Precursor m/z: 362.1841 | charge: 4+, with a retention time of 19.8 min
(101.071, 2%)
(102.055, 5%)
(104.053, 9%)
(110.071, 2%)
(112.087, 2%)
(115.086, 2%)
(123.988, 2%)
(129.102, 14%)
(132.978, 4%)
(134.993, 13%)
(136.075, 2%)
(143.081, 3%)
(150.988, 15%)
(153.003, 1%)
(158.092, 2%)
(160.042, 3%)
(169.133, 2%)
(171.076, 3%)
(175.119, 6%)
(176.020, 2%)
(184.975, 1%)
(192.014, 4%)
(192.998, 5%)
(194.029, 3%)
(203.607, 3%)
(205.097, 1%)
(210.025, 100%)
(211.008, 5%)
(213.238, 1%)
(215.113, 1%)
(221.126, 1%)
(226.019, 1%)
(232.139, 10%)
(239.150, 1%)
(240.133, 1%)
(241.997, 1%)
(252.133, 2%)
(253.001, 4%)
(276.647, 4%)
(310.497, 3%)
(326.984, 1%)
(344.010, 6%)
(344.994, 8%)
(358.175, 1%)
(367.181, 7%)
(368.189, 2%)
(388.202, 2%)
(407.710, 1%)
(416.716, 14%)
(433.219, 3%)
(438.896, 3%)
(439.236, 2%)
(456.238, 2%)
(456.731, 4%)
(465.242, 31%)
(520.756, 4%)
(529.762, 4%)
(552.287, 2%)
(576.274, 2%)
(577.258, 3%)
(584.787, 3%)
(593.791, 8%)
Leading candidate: MKQEPVRSEEGR, very high, 99%
Mods: none
Molecular formula: C58H100N20O21S
Calculated mass: 1444.7093 Da
Intensity explained: 35%
Organism: Homo sapiens
Matched peaks:
imm(Q) 101.071
imm(E) 102.055
imm(M) 104.053
imm(R-17) 112.087
y1-17 158.092
y1 175.119
y2-17 215.113
y2 232.139
y8(3+) 310.497
y6-18(2+) 358.175
y6(2+) 367.181
b3 388.202
y7-18(2+) 407.710
y7(2+) 416.716
y11(3+) 438.896
y8-18(2+) 456.238
y8-17(2+) 456.731
y8(2+) 465.242
y9-18(2+) 520.756
y9(2+) 529.762
y5 577.258
y10-18(2+) 584.787
y10(2+) 593.791

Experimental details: Organism(s): Homo sapiens. The sample: material: lung tissue; clinical group: lung adenocarcinoma tumor; method: nanoLC-MS/MS, Q Exactive Plus, data-dependent, label-free. Peptides were produced with trypsin as the protease. Peptide fragmentation: HCD.